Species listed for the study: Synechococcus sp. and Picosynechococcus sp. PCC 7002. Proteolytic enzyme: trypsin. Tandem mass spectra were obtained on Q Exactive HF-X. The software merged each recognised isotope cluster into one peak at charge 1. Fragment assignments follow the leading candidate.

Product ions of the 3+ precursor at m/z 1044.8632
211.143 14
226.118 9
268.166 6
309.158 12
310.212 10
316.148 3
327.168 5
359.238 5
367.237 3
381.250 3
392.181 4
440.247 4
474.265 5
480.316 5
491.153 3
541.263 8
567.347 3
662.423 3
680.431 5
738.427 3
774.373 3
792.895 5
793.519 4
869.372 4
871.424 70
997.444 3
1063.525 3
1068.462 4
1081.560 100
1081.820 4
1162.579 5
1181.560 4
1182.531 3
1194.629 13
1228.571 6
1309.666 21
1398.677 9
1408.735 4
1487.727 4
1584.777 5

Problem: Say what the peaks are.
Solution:
* 359.238 = y3 +AIR
* 474.265 = y4 +D
* 774.373 = y7 +AND
* 871.424 = y8 +P
* 1081.560 = y10 +PI
* 1309.666 = y12 +DL
* 1408.735 = y13 +V
* 268.166 = b3 +GIP
* 381.250 = b4 +I
* 480.316 = b5 +V
* 567.347 = b6 +S
* 680.431 = b7 +L
* 793.519 = b8 +L
* 1398.677 = b13
* 662.423 = b7-H2O
* 211.143 = internal IP
* 226.118 = internal PQ
* 310.212 = internal PIV
* 316.148 = internal TVD
* 327.168 = internal PQT
* 491.153 = internal DTNC(cam)
* 541.263 = internal PQTVD

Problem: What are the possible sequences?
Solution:
  GIPIVSLLDTNC(cam)DPQTVDLPIPANDDAIR	secure, 99%

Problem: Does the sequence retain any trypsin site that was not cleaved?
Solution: None.